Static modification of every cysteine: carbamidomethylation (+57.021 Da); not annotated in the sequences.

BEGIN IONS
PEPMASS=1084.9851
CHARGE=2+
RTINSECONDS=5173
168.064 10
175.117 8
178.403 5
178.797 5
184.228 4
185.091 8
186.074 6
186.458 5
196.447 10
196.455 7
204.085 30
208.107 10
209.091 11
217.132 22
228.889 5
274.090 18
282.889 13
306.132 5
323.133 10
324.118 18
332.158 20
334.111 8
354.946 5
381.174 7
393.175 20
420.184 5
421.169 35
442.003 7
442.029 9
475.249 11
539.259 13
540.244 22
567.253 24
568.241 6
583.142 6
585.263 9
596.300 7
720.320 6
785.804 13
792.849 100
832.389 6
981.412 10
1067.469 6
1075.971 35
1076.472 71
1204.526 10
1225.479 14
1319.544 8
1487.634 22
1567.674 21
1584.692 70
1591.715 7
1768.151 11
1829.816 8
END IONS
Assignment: QPDPFPPADEENLDEDNVK [probable, 90%]
Precursor mass error: +0.5 ppm | Intensity explained: 57% | Cleavages seen: 5 of 18 | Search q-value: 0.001 | Protein: Caspase a (LOC115594230, A0A671UXN2) | Species: Sparus aurata | Stretches of unproven order: Q1-F5, P7-A8, E10-E15, D16-K19
Marked peaks:
mz,ion
208.107,b2-H2O
209.091,b2-NH3
323.133,b3-H2O
324.118,b3-NH3
381.174,internal-PPAD
420.184,b4-H2O
421.169,b4-NH3
475.249,y4
567.253,b5-H2O
568.241,b5-NH3
585.263,b5
792.849,y14++
1075.971,p-H2O++
1076.472,p-NH3++
1204.526,y10
1319.544,y11
1487.634,y13
1567.674,y14-NH3
1584.692,y14

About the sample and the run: Organism(s): Sparus aurata. Sample details: material: skin mucus; treatment: hypoxia. Cleavage enzyme: trypsin. Acquisition instrument: Q Exactive.